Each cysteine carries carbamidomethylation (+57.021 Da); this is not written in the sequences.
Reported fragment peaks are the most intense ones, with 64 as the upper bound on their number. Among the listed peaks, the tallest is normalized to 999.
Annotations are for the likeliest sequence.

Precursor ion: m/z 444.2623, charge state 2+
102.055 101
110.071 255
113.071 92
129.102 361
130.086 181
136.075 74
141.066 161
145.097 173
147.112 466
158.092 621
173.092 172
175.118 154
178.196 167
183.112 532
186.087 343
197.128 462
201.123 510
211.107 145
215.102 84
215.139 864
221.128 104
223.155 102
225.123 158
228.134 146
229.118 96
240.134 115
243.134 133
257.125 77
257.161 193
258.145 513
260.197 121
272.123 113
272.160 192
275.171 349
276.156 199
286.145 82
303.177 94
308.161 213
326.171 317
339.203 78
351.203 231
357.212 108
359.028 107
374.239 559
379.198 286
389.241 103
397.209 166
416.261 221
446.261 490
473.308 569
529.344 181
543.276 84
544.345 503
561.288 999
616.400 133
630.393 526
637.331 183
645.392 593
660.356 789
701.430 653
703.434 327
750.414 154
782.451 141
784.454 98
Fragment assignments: [(147.112, "y_1 +K"), (275.171, "y_2 +Q"), (374.239, "y_3 +V"), (473.308, "y_4 +V"), (544.345, "y_5 +A"), (645.392, "y_6 +T"), (243.134, "b_2 +EL"), (129.102, "y_1-H2O"), (130.086, "y_1-NH3"), (257.161, "y_2-H2O"), (258.145, "y_2-NH3"), (357.212, "y_3-NH3"), (225.123, "b_2-H2O"), (326.171, "b_3-H2O"), (397.209, "b_4-H2O"), (102.055, "a_1"), (215.139, "a_2"), (272.160, "internal TAV")]
ID: ELTAVVQK [probable]
Formula: C39H70N10O13
Calculated monoisotopic mass: 886.5124 Da
Precursor mass error: -2.6 ppm
Bonds covered: 6 of 7
Residues whose order the peaks leave open: E1-L2

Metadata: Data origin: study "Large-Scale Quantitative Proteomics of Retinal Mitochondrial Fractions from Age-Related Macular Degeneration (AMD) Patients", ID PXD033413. The origin of the sample is Homo sapiens. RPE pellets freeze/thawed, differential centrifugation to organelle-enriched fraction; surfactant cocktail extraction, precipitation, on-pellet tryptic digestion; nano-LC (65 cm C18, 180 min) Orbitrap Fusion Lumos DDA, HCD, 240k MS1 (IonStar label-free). Sample conditions: material: retinal pigment epithelium, organelle-enriched fraction; clinical group: early AMD (Minnesota Grading System stage 2). Protease for the digest: trypsin. MS used: Orbitrap Fusion Lumos.